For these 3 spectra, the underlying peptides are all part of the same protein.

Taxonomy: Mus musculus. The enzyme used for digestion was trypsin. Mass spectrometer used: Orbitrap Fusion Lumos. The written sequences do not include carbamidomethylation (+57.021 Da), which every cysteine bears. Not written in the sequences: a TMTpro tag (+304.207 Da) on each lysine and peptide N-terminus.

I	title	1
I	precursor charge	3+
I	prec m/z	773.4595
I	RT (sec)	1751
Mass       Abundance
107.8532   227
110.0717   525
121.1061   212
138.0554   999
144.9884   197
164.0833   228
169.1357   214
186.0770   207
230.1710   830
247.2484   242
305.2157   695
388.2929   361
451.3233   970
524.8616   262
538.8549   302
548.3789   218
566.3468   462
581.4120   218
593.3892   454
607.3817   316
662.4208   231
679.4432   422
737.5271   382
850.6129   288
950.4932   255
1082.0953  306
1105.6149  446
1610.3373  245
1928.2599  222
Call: KLPEHPVDDIDK
Reliability: almost certain
Ion assignments: 451.32 [y1], 305.22 [intact tag], 110.07 [imm(H)], 566.35 [y2], 1105.61 [y7], 679.44 [y3], 737.53 [b1], 607.38 [b5^2+], 538.85 [b4^2+], 850.61 [b2], 662.42 [y3-NH3]

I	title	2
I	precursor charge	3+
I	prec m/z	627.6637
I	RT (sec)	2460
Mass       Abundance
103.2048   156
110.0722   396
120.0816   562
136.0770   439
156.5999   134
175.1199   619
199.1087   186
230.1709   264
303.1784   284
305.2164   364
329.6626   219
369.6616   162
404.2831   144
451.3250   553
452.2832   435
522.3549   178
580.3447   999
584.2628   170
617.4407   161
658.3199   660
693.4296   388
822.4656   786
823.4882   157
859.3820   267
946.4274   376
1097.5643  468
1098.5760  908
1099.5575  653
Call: FQLEISSNPEEQR
Reliability: almost certain
Ion assignments: 580.34 [b2], 822.47 [b4], 658.32 [y5], 175.12 [y1], 120.08 [imm(F)], 452.28 [b1], 693.43 [b3], 946.43 [y8], 305.22 [intact tag], 303.18 [y2], 329.66 [y5^2+]

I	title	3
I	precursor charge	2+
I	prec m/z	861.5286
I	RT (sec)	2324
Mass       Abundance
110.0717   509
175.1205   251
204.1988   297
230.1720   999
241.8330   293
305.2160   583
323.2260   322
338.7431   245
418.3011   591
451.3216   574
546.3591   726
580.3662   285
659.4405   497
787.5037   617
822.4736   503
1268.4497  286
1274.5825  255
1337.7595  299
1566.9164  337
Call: LQLQLNQEK
Reliability: almost certain
Ion assignments: 546.36 [b2], 787.50 [b4], 418.30 [b1], 305.22 [intact tag], 451.32 [y1], 822.47 [y4], 659.44 [b3], 580.37 [y2]

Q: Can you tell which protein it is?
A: Bridge-like lipid transfer protein family member 2 (Bltp2, Q5SYL3).